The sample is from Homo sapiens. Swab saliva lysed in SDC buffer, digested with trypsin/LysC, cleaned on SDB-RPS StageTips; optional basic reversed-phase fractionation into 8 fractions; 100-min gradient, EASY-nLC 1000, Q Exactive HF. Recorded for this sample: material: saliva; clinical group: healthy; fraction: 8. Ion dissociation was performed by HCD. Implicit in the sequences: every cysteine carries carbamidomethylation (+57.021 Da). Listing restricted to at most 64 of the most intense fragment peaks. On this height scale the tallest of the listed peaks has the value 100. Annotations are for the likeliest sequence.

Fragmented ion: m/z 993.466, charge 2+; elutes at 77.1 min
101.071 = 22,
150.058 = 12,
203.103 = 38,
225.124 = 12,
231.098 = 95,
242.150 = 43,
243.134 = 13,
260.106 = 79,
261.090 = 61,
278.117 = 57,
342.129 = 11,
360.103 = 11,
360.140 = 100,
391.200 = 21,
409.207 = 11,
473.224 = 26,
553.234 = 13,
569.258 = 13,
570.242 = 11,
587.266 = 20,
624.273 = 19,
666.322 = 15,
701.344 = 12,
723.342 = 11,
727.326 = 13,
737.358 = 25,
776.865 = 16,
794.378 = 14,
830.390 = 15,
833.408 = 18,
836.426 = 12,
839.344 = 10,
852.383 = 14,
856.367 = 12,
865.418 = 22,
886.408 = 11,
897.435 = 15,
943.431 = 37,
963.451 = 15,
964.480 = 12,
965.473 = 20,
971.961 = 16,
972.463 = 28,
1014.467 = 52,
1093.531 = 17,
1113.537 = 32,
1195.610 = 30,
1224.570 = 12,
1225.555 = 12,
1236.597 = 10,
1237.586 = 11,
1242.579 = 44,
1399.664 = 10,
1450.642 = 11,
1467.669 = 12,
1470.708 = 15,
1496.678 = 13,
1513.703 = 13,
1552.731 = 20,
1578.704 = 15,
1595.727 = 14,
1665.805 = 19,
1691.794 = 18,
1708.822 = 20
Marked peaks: {"Q immonium": 101.071, "y1": 150.058, "a2": 203.103, "EL-H2O internal": 225.124, "b2": 231.098, "QL internal": 242.150, "EL internal": 243.134, "y2-H2O": 260.106, "y2-NH3": 261.090, "y2": 278.117, "b3-H2O": 342.129, "b3": 360.140, "y3": 391.200, "b4": 473.224, "b5-H2O": 569.258, "b5-NH3": 570.242, "b5": 587.266, "b6-NH3": 727.326, "b7-NH3": 856.367, "y7": 886.408, "y8": 943.431, "b8": 972.463, "y9": 1014.467, "y10": 1113.537, "y11-H2O": 1224.570, "y11-NH3": 1225.555, "b11": 1237.586, "y11": 1242.579, "y12": 1399.664, "b13-NH3": 1450.642, "b13": 1467.669, "y13-NH3": 1496.678, "y13": 1513.703, "b14-NH3": 1578.704, "b14": 1595.727, "b15-NH3": 1691.794, "b15": 1708.822}
Putative peptide: TEELNR(+0.98)EVAGHTEQLQM (99%)
Modified residues: citrullination on R6
Formula: C81H132N24O32S
Cleavages seen: 14 of 16
From protein: Keratin, type I cytoskeletal 19 (KRT19, P08727)
Order not fixed by the main ion series: T1-E2, T12-E13